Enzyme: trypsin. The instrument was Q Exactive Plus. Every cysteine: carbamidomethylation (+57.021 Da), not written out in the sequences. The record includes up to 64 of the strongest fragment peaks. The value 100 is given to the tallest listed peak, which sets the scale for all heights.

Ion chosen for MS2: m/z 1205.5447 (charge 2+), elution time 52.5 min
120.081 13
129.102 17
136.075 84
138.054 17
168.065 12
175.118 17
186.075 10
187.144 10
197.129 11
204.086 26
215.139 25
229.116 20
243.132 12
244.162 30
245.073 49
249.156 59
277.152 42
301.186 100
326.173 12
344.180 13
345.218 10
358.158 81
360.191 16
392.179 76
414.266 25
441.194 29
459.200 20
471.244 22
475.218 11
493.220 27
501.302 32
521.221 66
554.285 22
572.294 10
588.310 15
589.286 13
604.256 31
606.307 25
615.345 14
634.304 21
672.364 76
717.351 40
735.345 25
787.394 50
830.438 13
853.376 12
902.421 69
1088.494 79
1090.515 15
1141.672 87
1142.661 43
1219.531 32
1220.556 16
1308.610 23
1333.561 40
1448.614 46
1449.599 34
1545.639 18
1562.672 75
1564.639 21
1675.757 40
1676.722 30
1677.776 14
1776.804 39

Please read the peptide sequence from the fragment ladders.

The neutral mass calculated from the precursor m/z 1205.5447 and charge 2+ is 2409.075 Da.

y ladder as read from the C-terminus, with water plus a proton (19.018) as the base:
y2 244.162: +225.144 = a gap that could be K + P
y3 301.186: +57.024 = G
y4 414.266: +113.080 = L/I
y5 501.302: +87.036 = S
y6 615.345: +114.043 = N
y7 672.364: +57.019 = G
y8 787.394: +115.030 = D
y9 902.421: +115.027 = D
y10 1088.494: +186.073 = W
y11 1219.531: +131.037 = M
y12 1333.561: +114.030 = N
From the last y ion to the whole peptide (MH+): 1076.52 = residues left unassigned

The b series goes from the N-terminus, and its starting value is a proton (1.007):
b2 277.152: +276.145 = a gap that could be L/I + Y
b3 392.179: +115.027 = D
b4 521.221: +129.042 = E
b5 634.304: +113.083 = L/I
b6 735.345: +101.041 = T

b 735.345 plus y 1333.561 differs from the neutral mass plus two protons by 342.18 = a gap that could be R + W

That gives [276.145 Da]DELT[342.18 Da]NMWDDGNSLG[225.144 Da]; these steps do not settle the rest. Read L as L or I.

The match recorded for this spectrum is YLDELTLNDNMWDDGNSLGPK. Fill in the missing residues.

- YL: calculated 276.147, observed 276.145
- LND: calculated 342.154, observed 342.18
- PK: calculated 225.148, observed 225.144
The whole peptide comes to 2409.079 Da, against 2409.075 measured.

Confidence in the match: 99%
Assignments:
- 244.162: y2+
- 301.186: y3+
- 414.266: y4+
- 501.302: y5+
- 615.345: y6+
- 672.364: y7+
- 787.394: y8+
- 902.421: y9+
- 1088.494: y10+
- 1219.531: y11+
- 1333.561: y12+
- 1448.614: y13+
- 1562.672: y14+
- 1675.757: y15+
- 1776.804: y16+
- 277.152: b2+
- 392.179: b3+
- 521.221: b4+
- 634.304: b5+
- 735.345: b6+
- 129.102: y1-H2O+
- 1545.639: y14-NH3+
- 717.351: b6-H2O+
- 830.438: b7-H2O+
- 249.156: a2+
- 606.307: a5+
- 187.144: internal LT-CO
- 197.129: internal LT-H2O
- 215.139: internal LT
- 229.116: internal LD
- 243.132: internal EL
- 245.073: internal DE
- 344.180: internal ELT
- 358.158: internal LDE
- 471.244: internal LDEL
- 136.075: immonium Y